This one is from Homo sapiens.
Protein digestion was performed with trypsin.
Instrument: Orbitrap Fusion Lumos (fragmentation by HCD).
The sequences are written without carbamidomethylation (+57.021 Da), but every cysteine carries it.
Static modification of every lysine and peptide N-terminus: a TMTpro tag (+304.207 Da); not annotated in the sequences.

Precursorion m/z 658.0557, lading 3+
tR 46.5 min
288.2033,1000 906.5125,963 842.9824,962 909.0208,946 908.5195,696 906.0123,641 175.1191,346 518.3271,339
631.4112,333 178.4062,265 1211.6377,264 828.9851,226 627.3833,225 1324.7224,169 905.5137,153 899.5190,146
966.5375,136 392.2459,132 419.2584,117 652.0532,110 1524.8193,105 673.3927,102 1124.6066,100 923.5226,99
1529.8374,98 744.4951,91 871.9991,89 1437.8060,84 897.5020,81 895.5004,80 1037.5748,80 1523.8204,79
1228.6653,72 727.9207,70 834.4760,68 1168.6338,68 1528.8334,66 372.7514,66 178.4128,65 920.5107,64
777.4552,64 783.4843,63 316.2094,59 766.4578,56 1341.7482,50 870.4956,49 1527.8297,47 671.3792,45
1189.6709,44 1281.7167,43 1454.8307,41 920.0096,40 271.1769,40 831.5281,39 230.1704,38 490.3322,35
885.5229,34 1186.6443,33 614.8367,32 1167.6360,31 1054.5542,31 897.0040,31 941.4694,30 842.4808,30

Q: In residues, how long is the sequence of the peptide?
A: It has 15 residues.

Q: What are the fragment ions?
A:
175.1191  y1
288.2033  y2
627.3833  y5
783.4843  y6
392.2459  y6++
1228.6653  y11
614.8367  y11++
1341.7482  y12
671.3792  y12++
1454.8307  y13
727.9207  y13++
777.4552  y14++
419.2584  b1
518.3271  b2
631.4112  b3
744.4951  b4
831.5281  b5
1189.6709  b9
673.3927  b10++
842.9824  b13++
899.5190  b14++
271.1769  y2-NH3
766.4578  y6-NH3
895.5004  y7-NH3
966.5375  y8-NH3
1037.5748  y9-NH3
1124.6066  y10-NH3
1211.6377  y11-NH3
1324.7224  y12-NH3
1437.8060  y13-NH3
834.4760  b13-NH3++
490.3322  a2
652.0532  parent-H2O+++

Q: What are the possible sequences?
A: NVIISSAAERPLEIR (confident)

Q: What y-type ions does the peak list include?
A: y1, y2, y5, y6, y11, y12, y13 and y14.

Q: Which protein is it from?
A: Ribonuclease P protein subunit p30 (RPP30, P78346), residues 184 to 198.